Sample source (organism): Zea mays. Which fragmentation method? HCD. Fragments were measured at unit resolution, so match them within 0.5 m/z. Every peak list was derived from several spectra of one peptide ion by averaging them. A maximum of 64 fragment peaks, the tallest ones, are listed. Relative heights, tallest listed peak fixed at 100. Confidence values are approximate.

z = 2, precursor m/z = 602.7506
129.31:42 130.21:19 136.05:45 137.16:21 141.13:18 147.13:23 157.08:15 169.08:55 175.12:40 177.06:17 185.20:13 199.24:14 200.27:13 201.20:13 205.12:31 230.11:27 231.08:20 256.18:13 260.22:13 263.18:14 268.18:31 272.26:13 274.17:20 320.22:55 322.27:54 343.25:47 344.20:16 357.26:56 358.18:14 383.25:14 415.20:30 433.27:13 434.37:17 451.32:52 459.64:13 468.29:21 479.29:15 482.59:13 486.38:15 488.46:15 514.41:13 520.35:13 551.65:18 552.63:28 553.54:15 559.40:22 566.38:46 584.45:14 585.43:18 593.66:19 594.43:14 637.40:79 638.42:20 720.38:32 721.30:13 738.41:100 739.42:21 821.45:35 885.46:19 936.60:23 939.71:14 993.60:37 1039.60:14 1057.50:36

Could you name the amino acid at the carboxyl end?
Arginine, written R.

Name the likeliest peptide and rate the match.
FGDM[+15.9949]TADEFR
Est. probability: 0.99

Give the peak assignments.
175.12: y1, 322.27: y2, 451.32: y3, 566.38: y4, 637.40: y5, 738.41: y6, 885.46: y7, 1057.50: y9, 205.12: b2, 320.22: b3, 433.27: y3-H2O, 434.37: y3-NH3 or y7-H2O^2+, 638.42: y5 M+1, 739.42: y6 M+1

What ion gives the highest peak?
It is y6 at m/z 738.41: the last 6 residues (TADEFR), charge 1+.

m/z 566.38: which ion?
Assignment for m/z 566.38: y4, i.e. the last 4 residues (DEFR), charge 1+.

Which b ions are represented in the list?
b2 and b3.